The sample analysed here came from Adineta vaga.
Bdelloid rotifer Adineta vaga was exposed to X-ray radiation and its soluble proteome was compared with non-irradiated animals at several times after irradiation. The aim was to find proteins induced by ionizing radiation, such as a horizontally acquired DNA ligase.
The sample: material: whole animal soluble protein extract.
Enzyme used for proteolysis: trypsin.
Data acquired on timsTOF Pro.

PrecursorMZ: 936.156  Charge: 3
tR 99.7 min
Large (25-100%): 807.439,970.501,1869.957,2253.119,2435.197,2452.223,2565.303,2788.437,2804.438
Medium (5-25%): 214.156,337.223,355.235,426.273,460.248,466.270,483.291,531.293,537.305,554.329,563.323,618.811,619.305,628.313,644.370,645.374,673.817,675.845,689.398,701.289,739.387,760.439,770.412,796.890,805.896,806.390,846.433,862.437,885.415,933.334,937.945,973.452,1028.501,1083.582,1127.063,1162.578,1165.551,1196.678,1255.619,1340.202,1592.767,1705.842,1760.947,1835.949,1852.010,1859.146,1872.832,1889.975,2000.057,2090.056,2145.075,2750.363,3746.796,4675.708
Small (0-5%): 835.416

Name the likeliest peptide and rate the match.
- QLLQAYAEEHAIQDLLYYLADGLR - very high, 99%

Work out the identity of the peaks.
a2 (214.156) | b3-H2O (337.223) | b3 (355.235) | internal-LLQA (426.273) | y4 (460.248) | b4-NH3 (466.270) | b4 (483.291) | y5 (531.293) | b5-NH3 (537.305) | b5 (554.329) | b11-H2O++ (618.811) | y6 (644.370) | b12-NH3++ (675.845) | b7-H2O (770.412) | b14-H2O++ (796.890) | b14++ (805.896) | y7 (807.439) | b15++ (862.437) | y8 (970.501) | b9-H2O (1028.501) | y9 (1083.582) | y19++ (1127.063) | y20++ (1162.578) | b10-H2O (1165.551) | y10 (1196.678) | b14-H2O (1592.767) | b15-H2O (1705.842) | y15 (1760.947) | y16 (1889.975) | y18 (2090.056) | b18-H2O (2145.075) | y19 (2253.119) | y21-NH3 (2435.197) | y21 (2452.223) | y22 (2565.303)

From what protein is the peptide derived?
Tumor susceptibility gene 101 protein (QVE165_LOCUS43420, A0A815TDQ2, Adineta steineri), residues 307 to 330; the same sequence is also encoded elsewhere (other genes: 4).

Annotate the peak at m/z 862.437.
Ion b15++ is the peak at m/z 862.437: the first 15 residues (QLLQAYAEEHAIQDL), charge 2+.

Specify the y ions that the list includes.
y4, y5, y6, y7, y8, y9, y10, y15, y16, y18, y19, y20, y21 and y22.